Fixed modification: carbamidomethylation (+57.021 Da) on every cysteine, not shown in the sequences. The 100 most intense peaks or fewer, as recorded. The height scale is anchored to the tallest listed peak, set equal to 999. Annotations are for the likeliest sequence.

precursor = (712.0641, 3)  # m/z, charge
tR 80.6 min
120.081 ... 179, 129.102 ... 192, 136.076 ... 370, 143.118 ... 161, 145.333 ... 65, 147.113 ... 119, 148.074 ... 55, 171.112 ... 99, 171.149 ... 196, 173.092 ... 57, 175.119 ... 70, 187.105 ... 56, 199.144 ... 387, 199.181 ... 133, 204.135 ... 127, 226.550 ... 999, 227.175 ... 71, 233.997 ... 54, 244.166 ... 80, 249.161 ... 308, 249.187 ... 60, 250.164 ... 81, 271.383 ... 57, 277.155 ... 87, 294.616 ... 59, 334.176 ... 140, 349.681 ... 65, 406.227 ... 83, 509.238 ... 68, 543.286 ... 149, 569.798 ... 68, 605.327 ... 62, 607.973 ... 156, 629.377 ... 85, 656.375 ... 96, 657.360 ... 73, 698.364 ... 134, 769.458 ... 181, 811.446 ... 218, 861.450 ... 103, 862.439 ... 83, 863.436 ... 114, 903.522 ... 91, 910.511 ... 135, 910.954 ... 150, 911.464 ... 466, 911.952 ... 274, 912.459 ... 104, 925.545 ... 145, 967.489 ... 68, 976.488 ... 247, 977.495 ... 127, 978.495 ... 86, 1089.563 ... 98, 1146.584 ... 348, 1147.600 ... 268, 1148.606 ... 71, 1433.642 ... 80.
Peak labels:
ion	m/z
y1 +K	147.113
y2 +P	244.166
y5 +GNQ	543.286
y6 +L	656.375
y7 +L	769.458
y9 +GV	925.545
b6	698.364
b6(2+)	349.681
b7 +L	811.446
b7(2+)	406.227
b8 +V	910.511
b10(2+) +NN	569.798
b11(2+) +A	605.327
y1-H2O	129.102
int GYI	334.176
Imm-Y	136.076
Candidate sequences:
1) HGYINLLVNNAGVLLGNQPK (confidence 99%)
Molecular formula: C96H156N28O27
Theoretical neutral mass: 2133.1695 Da
Precursor error: +0.5 ppm
From protein: NAD-binding protein (FOMPIDRAFT_152453, S8DQE6)
Protein positions: 89-108
Observed mass: 2133.170 Da
Residues whose order the peaks leave open: H1-L6, G12-V13, G16-Q18

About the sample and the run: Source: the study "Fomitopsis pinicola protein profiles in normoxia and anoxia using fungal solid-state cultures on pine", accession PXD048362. Sample source (organism): Fomitopsis pinicola. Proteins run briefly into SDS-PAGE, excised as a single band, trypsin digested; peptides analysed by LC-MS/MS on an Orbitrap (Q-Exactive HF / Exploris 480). Digestion enzyme: trypsin. The experiment used Orbitrap Exploris 480 as its mass spectrometer.